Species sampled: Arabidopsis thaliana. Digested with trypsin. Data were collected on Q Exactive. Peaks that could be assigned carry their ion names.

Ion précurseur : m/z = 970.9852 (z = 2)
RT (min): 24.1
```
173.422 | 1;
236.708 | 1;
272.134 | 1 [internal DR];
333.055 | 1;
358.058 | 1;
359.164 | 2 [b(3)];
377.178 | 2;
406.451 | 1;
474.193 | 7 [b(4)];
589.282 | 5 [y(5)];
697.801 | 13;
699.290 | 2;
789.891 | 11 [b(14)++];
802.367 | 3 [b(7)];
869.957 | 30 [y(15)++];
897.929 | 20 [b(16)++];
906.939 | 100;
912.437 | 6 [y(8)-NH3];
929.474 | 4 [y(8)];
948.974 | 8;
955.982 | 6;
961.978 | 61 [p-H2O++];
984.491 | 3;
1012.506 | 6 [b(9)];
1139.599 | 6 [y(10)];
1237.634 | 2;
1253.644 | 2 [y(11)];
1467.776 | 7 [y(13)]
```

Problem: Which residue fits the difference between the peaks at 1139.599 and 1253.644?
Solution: The two peaks differ by 114.045; this matches asparagine (N), residue mass 114.043.

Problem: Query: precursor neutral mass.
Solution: 1939.956 Da; that is (m/z − 1.00728) times 2.

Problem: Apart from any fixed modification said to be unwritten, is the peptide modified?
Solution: The answer is no.

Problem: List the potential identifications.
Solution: SDRDTLNPIPSRPESEK (0.99)